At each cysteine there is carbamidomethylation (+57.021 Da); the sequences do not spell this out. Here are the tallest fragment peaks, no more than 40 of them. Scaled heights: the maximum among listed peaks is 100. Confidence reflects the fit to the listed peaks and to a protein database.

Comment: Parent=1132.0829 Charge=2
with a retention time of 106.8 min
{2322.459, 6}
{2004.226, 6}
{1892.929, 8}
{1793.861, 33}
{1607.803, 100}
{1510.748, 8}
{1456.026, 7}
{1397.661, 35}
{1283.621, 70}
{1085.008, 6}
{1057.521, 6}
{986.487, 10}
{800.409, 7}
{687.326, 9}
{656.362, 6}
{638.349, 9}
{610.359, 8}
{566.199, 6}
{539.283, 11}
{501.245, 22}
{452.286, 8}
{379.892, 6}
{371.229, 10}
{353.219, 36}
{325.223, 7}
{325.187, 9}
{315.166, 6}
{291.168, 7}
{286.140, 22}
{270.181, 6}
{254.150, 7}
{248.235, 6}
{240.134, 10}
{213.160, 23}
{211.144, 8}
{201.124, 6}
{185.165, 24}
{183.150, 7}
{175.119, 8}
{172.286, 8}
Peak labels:
175.119	y1+
183.150	int. PI-CO
185.165	a2+
201.124	int. TV
211.144	int. PI
213.160	b2+
270.181	b3+
286.140	int. VGE
315.166	int. GTVG
325.187	int. PIN
353.219	b4-H2O+
371.229	b4+
452.286	b5-H2O+
501.245	y3+
638.349	b7-H2O+
656.362	b7+
687.326	y4+
800.409	y5+
986.487	y6+
1057.521	y7+
1283.621	y9+
1397.661	y10+
1510.748	y11+
1607.803	y12+
1793.861	y14+
1892.929	y15+
Leading candidate: VLGTVGEPINPEAWLWYYR 99%
Chemical formula: C109H155N25O28 | Calculated monoisotopic mass: 2262.1473 Da | Share of listed intensity explained: 83% | Bonds covered: 14 of 18 | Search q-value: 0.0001 | Residues whose order the peaks leave open: V1-L2, G6-E7, P11-E12

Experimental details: enzyme=trypsin. Spectra were acquired on Q Exactive.